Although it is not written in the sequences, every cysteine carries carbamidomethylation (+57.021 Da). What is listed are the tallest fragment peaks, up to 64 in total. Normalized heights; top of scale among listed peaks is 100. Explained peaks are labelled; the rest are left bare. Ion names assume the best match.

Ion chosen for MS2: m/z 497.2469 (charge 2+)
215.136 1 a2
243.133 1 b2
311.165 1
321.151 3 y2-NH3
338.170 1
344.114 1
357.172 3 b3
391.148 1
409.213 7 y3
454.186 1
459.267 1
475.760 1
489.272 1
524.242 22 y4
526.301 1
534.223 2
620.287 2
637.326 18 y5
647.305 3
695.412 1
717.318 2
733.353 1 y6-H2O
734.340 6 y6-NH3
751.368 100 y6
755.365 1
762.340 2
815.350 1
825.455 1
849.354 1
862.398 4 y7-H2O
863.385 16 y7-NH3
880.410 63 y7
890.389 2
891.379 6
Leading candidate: IENIDAYR (confidence 0.99)
Chemical formula: C43H68N12O15 | Precursor mass error: -13.5 ppm | Explained intensity: 88% | Bond coverage: 5 of 7 | From protein: Structural maintenance of chromosomes protein (PDIGIT_LOCUS3141, A0A9W4U6C5) | Protein's organism: Periconia digitata | Precursor neutral mass: 992.479 Da | Order not shown by the fragments: A6-R8

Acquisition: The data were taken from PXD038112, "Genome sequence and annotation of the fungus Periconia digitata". Species sampled: Periconia digitata. Recorded for this sample: strain: Y3 (CNCM I-4278); material: mycelium. Protein cleavage by trypsin. Spectra from timsTOF Pro.